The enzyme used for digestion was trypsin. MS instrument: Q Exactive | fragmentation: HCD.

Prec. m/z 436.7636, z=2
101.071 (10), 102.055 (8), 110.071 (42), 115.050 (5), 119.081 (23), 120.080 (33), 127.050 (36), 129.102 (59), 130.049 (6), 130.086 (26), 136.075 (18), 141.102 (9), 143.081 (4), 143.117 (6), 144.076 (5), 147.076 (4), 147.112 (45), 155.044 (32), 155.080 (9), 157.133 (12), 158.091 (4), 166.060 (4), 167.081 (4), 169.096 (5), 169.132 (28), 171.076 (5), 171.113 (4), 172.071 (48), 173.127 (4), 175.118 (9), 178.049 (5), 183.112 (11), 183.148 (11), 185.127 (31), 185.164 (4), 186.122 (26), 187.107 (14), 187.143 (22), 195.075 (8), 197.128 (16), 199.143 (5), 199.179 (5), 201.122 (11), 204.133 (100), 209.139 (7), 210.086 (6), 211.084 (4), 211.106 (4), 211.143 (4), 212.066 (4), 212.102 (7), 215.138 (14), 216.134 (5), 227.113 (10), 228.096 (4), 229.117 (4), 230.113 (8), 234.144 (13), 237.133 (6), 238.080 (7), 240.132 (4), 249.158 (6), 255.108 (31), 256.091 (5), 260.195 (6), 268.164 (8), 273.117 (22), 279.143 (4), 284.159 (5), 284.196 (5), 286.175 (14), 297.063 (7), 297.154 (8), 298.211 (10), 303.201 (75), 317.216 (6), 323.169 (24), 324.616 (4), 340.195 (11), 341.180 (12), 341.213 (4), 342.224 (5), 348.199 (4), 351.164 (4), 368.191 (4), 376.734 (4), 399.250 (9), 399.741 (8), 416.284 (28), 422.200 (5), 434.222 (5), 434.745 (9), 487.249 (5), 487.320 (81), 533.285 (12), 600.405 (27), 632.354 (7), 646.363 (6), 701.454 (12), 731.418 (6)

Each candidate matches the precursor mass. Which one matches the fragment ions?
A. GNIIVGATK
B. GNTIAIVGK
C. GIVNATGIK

The answer is GNTIAIVGK, option B. Matching the b and y ions to the spectrum gives 3 for A, 9 for B and 4 for C.

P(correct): 0.99
Assigned peaks: 147.112 (y1) | 204.133 (y2) | 303.201 (y3) | 416.284 (y4) | 487.320 (y5) | 600.405 (y6) | 701.454 (y7) | 172.071 (b2) | 273.117 (b3) | 129.102 (y1-18) | 130.086 (y1-17) | 186.122 (y2-18) | 187.107 (y2-17) | 286.175 (y3-17) | 342.224 (y7-18^2) | 399.741 (y8-17^2) | 155.044 (b2-17) | 255.108 (b3-18) | 256.091 (b3-17) | 368.191 (b4-18) | 144.076 (a2) | 157.133 (internal-IA-28) | 185.127 (internal-IA) | 187.143 (internal-TI-28) | 197.128 (internal-TI-18) | 215.138 (internal-TI) | 284.196 (internal-AIV) | 298.211 (internal-IAI) | 341.213 (internal-AIVG)